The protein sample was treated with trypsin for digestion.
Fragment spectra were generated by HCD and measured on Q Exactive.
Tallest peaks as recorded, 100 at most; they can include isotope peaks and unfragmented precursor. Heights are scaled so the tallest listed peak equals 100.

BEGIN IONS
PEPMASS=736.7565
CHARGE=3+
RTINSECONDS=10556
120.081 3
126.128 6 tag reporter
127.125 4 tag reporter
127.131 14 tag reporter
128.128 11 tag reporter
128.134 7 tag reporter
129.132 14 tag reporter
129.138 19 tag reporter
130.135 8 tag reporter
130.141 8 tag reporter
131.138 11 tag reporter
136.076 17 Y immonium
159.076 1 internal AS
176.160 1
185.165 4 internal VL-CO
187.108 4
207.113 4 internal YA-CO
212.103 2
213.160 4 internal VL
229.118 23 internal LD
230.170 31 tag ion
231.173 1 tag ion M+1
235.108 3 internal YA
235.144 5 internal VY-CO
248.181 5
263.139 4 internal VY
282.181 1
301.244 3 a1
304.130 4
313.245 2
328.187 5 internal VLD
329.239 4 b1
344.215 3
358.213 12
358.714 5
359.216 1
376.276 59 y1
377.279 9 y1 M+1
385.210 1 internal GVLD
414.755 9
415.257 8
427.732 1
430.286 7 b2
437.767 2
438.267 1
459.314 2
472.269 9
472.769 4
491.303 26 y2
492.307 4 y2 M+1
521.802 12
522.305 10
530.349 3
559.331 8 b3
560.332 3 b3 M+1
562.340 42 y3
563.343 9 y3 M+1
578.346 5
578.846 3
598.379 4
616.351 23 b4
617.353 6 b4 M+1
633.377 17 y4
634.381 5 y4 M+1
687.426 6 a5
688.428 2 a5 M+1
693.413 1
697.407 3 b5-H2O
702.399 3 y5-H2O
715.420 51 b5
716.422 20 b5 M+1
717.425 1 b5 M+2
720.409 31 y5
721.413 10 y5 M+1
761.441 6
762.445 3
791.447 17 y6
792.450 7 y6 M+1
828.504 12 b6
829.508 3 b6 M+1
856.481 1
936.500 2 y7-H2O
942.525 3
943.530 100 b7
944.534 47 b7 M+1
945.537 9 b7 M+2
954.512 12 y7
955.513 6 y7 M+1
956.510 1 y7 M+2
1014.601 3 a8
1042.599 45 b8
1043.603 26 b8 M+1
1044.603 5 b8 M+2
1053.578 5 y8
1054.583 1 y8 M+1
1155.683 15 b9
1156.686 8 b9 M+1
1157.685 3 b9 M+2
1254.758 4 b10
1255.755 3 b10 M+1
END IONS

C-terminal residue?
K, lysine.

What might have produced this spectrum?
[TMT6plex]-VTEGVLDVIVYASAADK[TMT6plex]
How sure: almost certain

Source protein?
RNA-binding protein 47 (RBM47, A0AV96), residues 174 to 190.

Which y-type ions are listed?
y1, y2, y3, y4, y5, y6, y7 and y8.

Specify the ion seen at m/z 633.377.
m/z 633.377, ion y4, the last 4 residues (AADK), charge 1+.